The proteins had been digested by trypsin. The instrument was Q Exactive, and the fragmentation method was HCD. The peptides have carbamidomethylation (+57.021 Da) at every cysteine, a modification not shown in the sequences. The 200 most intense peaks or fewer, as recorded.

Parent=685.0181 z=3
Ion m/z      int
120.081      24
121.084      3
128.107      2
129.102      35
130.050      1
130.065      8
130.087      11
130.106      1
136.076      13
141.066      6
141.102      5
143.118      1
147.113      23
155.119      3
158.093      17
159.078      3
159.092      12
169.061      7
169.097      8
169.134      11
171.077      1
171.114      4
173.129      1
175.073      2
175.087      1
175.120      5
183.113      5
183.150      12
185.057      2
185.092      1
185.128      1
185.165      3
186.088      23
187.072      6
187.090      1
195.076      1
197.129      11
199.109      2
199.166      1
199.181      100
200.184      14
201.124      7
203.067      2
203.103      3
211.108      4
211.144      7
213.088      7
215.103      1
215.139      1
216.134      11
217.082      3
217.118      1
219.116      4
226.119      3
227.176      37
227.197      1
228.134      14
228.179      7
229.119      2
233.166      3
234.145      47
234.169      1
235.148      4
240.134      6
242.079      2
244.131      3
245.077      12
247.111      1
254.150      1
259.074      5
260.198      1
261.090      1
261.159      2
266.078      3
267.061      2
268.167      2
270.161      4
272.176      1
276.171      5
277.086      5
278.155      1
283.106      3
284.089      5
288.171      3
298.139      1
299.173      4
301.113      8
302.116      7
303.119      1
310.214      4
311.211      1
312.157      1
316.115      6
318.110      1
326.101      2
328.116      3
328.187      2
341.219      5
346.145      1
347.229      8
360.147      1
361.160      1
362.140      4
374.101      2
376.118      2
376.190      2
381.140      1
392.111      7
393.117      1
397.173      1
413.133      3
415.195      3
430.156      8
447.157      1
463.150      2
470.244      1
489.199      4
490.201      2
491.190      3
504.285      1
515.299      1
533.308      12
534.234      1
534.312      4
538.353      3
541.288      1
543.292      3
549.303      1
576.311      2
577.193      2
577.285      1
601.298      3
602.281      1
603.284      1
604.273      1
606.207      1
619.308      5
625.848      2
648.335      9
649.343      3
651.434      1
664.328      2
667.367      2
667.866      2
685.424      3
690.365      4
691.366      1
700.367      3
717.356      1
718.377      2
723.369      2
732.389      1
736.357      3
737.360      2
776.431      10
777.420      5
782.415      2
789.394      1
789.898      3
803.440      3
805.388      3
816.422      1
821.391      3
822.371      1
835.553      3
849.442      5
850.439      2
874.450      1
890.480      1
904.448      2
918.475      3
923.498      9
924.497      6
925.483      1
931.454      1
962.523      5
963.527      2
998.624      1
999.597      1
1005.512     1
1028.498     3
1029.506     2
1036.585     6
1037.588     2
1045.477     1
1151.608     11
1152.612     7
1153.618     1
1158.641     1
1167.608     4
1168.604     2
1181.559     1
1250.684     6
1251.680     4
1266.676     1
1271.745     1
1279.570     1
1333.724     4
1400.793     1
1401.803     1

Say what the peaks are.
147.113 (y1 +K); 234.145 (y2 +S); 347.229 (y3 +I); 533.308 (y4 +W); 648.335 (y5 +D); 776.431 (y6 +K); 923.498 (y7 +F); 1036.585 (y8 +L); 1151.608 (y9 +D); 576.311 (y9++); 1250.684 (y10 +V); 625.848 (y10++); 821.391 (y13++ +DEM(+15.99)); 227.176 (b2 +IL); 341.219 (b3 +N); 129.102 (y1-H2O); 130.087 (y1-NH3); 216.134 (y2-H2O); 217.118 (y2-NH3); 515.299 (y4-H2O); 1333.724 (y11-CH4SO); 789.394 (y13-CH4SO++); 199.181 (a2); 158.093 (NA-CO internal); 159.078 (AD-CO internal); 173.129 (IS-CO internal); 183.113 (IS-H2O internal); 186.088 (NA internal); 187.072 (AD internal); 201.124 (IS internal); 215.103 (VD internal); 217.082 (DE-CO internal); 219.116 (M(+15.99)V-CO internal); 228.134 (LN internal); 229.119 (DL internal); 233.166 (LF-CO internal); 244.131 (KD internal); 245.077 (DE internal); 247.111 (M(+15.99)V internal); 259.074 (EM(+15.99)-H2O internal); 261.159 (LF internal); 276.171 (FK internal); 277.086 (EM(+15.99) internal); 299.173 (LNA internal); 301.113 (NAD internal); 302.116 (DW internal); 316.115 (ADE internal); 328.187 (VDL internal); 362.140 (M(+15.99)VD internal); 374.101 (DEM(+15.99)-H2O internal); 376.190 (DLF internal); 392.111 (DEM(+15.99) internal); 415.195 (DWI internal); 430.156 (NADE internal); 463.150 (ADEM(+15.99) internal); 504.285 (DLFK internal); 543.292 (KDWI internal); 120.081 (imm. F); 159.092 (imm. W); 121.084 (imm. F isotope); 187.090 (NA internal isotope); 200.184 (a2 isotope); 228.179 (b2 isotope); 234.169 (LF-CO internal isotope); 235.148 (y2 isotope); 303.119 (DW internal isotope); 393.117 (DEM(+15.99) internal isotope); 534.312 (y4 isotope); 649.343 (y5 isotope); 924.497 (y7 isotope); 1037.588 (y8 isotope); 1152.612 (y9 isotope); 1153.618 (y9 2nd isotope); 1251.680 (y10 isotope)

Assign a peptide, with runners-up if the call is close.
ILNADEM(+15.99)VDLFKDWISK
Conf.: 0.99